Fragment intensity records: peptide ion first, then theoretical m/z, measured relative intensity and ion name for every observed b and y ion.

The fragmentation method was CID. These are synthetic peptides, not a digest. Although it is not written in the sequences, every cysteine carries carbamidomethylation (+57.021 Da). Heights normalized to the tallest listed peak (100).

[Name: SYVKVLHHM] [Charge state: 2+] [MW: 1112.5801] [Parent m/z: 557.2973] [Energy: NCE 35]
| mz | INTENSITY % | annotation |
| ----- | ----- | ----- |
| 251.103 | 39 | b2 |
| 269.134 | 11 | y4(2+) |
| 287.117 | 51 | y2 |
| 350.171 | 18 | b3 |
| 382.715 | 11 | y6(2+) |
| 414.242 | 2 | b7(2+) |
| 424.176 | 33 | y3 |
| 432.250 | 54 | y7(2+) |
| 478.266 | 10 | b4 |
| 482.772 | 100 | b8(2+) |
| 513.781 | 10 | y8(2+) |
| 537.260 | 36 | y4 |
| 577.334 | 24 | b5 |
| 636.329 | 49 | y5 |
| 690.419 | 26 | b6 |
| 764.424 | 54 | y6 |
| 827.477 | 84 | b7 |
| 863.492 | 25 | y7 |
| 964.536 | 3 | b8 |

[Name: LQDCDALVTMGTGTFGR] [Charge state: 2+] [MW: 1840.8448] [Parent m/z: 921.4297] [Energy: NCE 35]
| mz | INTENSITY % | annotation |
| ----- | ----- | ----- |
| 357.177 | 2 | b3 |
| 379.209 | 2 | y3 |
| 480.257 | 3 | y4 |
| 517.208 | 1 | b4 |
| 537.278 | 12 | y5 |
| 632.234 | 14 | b5 |
| 638.326 | 7 | y6 |
| 695.347 | 52 | y7 |
| 703.272 | 8 | b6 |
| 743.345 | 1 | y14(2+) |
| 800.858 | 11 | y15(2+) |
| 816.356 | 23 | b7 |
| 826.388 | 34 | y8 |
| 864.888 | 4 | y16(2+) |
| 927.435 | 100 | y9 |
| 1016.472 | 8 | b9 |
| 1026.504 | 74 | y10 |
| 1139.588 | 33 | y11 |
| 1147.512 | 15 | b10 |
| 1204.534 | 3 | b11 |
| 1210.625 | 23 | y12 |
| 1305.581 | 6 | b12 |
| 1325.652 | 11 | y13 |
| 1463.651 | 3 | b14 |
| 1485.682 | 7 | y14 |
| 1600.709 | 16 | y15 |
| 1610.719 | 3 | b15 |
| 1667.740 | 8 | b16 |

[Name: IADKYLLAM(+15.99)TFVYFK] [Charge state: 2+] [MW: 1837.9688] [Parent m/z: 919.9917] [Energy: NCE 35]
| mz | INTENSITY % | annotation |
| ----- | ----- | ----- |
| 294.181 | 6 | y2 |
| 300.155 | 2 | b3 |
| 428.250 | 13 | b4 |
| 457.245 | 31 | y3 |
| 476.236 | 1 | y7(2+) |
| 518.281 | 2 | b9(2+) |
| 556.313 | 14 | y4 |
| 591.314 | 33 | b5 |
| 642.339 | 2 | b11(2+) |
| 691.873 | 2 | b12(2+) |
| 703.381 | 14 | y5 |
| 704.398 | 48 | b6 |
| 706.370 | 1 | y11(2+) |
| 770.418 | 29 | y12(2+) |
| 773.405 | 7 | b13(2+) |
| 804.429 | 20 | y6 |
| 817.482 | 68 | b7 |
| 827.931 | 29 | y13(2+) |
| 846.939 | 8 | b14(2+) |
| 863.450 | 17 | y14(2+) |
| 888.519 | 100 | b8 |
| 951.464 | 33 | y7 |
| 1022.502 | 99 | y8 |
| 1035.554 | 14 | b9 |
| 1135.586 | 67 | y9 |
| 1136.602 | 38 | b10 |
| 1248.670 | 67 | y10 |
| 1283.670 | 12 | b11 |
| 1382.739 | 37 | b12 |
| 1411.733 | 54 | y11 |
| 1545.802 | 19 | b13 |
| 1654.855 | 1 | y13 |
| 1692.871 | 10 | b14 |

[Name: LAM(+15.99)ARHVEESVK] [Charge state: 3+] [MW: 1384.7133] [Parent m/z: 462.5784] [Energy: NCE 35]
| mz | INTENSITY % | annotation |
| ----- | ----- | ----- |
| 147.113 | 7 | y1 |
| 185.128 | 12 | b2 |
| 332.164 | 2 | b3 |
| 333.213 | 10 | y3 |
| 345.687 | 10 | y6(2+) |
| 348.684 | 17 | b6(2+) |
| 398.218 | 24 | b7(2+) |
| 403.201 | 5 | b4 |
| 414.217 | 7 | y7(2+) |
| 492.267 | 5 | y8(2+) |
| 527.786 | 49 | y9(2+) |
| 559.302 | 5 | b5 |
| 570.777 | 46 | b10(2+) |
| 591.298 | 29 | y5 |
| 601.303 | 100 | y10(2+) |
| 620.311 | 15 | b11(2+) |
| 636.822 | 71 | y11(2+) |
| 690.367 | 15 | y6 |
| 696.361 | 17 | b6 |